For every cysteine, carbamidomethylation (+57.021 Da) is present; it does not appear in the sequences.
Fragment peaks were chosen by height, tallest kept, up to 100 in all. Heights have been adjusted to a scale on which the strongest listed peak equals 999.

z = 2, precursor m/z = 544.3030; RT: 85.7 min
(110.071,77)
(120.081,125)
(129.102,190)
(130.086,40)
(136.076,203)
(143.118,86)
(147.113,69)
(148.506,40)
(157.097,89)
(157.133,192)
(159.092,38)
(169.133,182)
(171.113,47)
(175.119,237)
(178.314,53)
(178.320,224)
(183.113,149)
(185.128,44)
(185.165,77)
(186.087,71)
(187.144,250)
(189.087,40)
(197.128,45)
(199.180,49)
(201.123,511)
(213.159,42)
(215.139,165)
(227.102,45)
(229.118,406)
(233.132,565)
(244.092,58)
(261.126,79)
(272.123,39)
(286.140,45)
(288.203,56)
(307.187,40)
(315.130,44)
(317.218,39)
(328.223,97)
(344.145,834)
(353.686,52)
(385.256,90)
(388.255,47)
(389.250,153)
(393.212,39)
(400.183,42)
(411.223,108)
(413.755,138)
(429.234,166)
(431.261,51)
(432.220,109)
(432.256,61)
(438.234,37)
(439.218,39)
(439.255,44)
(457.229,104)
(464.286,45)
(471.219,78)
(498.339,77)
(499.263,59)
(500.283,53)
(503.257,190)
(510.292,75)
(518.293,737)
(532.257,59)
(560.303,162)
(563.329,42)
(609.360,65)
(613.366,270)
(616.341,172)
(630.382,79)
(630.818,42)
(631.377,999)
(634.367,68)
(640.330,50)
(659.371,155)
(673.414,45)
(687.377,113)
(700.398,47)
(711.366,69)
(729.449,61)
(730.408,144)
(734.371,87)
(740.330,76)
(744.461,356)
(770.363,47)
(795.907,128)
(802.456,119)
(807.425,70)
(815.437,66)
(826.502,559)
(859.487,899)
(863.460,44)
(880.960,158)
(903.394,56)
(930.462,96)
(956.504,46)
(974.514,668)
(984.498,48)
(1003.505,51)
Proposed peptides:
1) LDDLIETIR: about even, 50%
2) LDDLIETLR: about even, 50%
Observed mass: 1086.591 Da
Peak annotations under the best match: 175.119: y1+, 187.144: int(TI-CO), 197.128: int(TI-H2O), 201.123: a2+, 215.139: int(TI), 229.118: b2+, 288.203: y2+, 307.187: y5-H2O++, 344.145: b3+, 389.250: y3+, 429.234: a4+, 439.218: b4-H2O+, 457.229: b4+, 500.283: y4-H2O+, 518.293: y4+, 613.366: y5-H2O+, 631.377: y5+, 744.461: y6+, 859.487: y7+, 956.504: y8-H2O+, 974.514: y8+

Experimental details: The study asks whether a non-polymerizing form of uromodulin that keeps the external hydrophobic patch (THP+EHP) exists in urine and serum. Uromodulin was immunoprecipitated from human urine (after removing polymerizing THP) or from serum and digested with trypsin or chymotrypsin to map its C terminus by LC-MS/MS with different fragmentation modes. The sample: organism: Homo sapiens; method: Orbitrap Fusion Lumos, trypsin digest, EThcD. Digestion protease: trypsin. The data were collected using HCD fragmentation.